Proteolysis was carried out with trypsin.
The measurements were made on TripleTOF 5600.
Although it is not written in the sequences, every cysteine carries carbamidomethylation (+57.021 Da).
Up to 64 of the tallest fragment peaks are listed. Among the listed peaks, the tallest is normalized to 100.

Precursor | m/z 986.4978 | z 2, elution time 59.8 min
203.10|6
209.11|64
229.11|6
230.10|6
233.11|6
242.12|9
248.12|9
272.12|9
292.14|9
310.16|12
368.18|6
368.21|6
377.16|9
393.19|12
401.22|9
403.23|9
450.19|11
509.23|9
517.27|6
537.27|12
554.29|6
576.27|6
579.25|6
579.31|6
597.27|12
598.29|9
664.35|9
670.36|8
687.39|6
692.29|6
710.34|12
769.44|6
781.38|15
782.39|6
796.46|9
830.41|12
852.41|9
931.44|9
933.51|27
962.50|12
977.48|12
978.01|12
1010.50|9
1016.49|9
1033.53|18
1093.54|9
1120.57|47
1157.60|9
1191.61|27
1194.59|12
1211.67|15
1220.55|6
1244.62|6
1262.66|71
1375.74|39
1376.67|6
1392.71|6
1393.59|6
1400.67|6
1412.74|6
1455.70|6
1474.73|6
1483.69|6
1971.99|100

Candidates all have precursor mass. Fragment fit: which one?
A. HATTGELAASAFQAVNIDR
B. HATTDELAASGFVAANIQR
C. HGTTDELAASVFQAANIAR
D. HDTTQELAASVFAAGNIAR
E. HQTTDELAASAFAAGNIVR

A, sequence HATTGELAASAFQAVNIDR. Matched b and y ions by option: 15 for A, 1 for B, 0 for C, 0 for D and 0 for E.

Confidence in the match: high, 99%
Annotated peaks: 1971.99 is precursor | 1262.66 is y(12) | 1120.57 is y(10) | 1375.74 is y(13) | 1191.61 is y(11) | 1033.53 is y(9) | 781.38 is b(8) | 597.27 is b(6) | 310.16 is b(3) | 393.19 is b(4)-18 | 710.34 is b(7) | 962.50 is y(8) | 977.48 is precursor-18^2+ | 292.14 is b(3)-18 | 403.23 is y(3) | 852.41 is b(9) | 1010.50 is b(11) | 1016.49 is y(9)-17 | 670.36 is y(6)-17 | 203.10 is internal TT | 517.27 is y(4) | 579.25 is b(6)-18 | 1244.62 is y(12)-18 | 1455.70 is b(15)